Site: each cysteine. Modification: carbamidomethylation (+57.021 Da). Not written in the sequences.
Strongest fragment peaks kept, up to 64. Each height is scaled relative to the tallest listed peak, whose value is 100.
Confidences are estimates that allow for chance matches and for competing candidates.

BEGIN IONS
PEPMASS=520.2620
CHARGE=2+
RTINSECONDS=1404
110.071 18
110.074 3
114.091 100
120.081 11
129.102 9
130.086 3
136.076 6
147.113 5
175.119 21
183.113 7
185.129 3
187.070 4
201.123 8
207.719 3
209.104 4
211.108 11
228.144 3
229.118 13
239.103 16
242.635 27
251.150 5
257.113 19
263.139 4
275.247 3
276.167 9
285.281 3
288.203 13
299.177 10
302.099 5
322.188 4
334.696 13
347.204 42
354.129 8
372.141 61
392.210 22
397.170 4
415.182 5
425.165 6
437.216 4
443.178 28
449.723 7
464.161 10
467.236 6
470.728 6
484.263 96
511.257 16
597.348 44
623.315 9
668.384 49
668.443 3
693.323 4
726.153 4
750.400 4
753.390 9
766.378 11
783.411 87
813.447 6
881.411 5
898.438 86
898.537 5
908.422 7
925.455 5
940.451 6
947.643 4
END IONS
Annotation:
| m/z | ion |
|---|---|
| 110.071 | imm(H) |
| 114.091 | a1 |
| 175.119 | y1 |
| 185.129 | internal AL |
| 187.070 | internal DA |
| 209.104 | internal HA |
| 229.118 | a2 |
| 239.103 | b2-H2O |
| 242.635 | y4 2+ |
| 251.150 | internal LH |
| 257.113 | b2 |
| 276.167 | y2 |
| 299.177 | y5 2+ |
| 302.099 | internal DDA |
| 322.188 | internal ALH |
| 334.696 | y6 2+ |
| 347.204 | y3 |
| 354.129 | b3-H2O |
| 372.141 | b3 |
| 392.210 | y7 2+ |
| 415.182 | a4 |
| 425.165 | b4-H2O |
| 437.216 | internal DALH |
| 443.178 | b4 |
| 449.723 | y8 2+ |
| 467.236 | y4-NH3 |
| 484.263 | y4 |
| 511.257 | precursor-H2O 2+ |
| 597.348 | y5 |
| 668.384 | y6 |
| 693.323 | b6 |
| 766.378 | y7-NH3 |
| 783.411 | y7 |
| 881.411 | y8-NH3 |
| 898.438 | y8 |
Match: [Acetyl]-VDDALHATR
Confidence: 0.85
Elemental formula: C43H70N14O16; Intensity explained: 83%; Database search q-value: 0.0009; Protein match: Chaperonin GroEL (groEL, A5FIV1); Protein positions: 396-404; Observed mass: 1038.509 Da; Residues the ladder does not order: none

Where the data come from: Sample from Flavobacterium johnsoniae UW101. Sample conditions: strain: UW101; extract: SDS-PAGE gel bands, trypsin digest. The digesting enzyme was trypsin. Instrument = Orbitrap Fusion Lumos.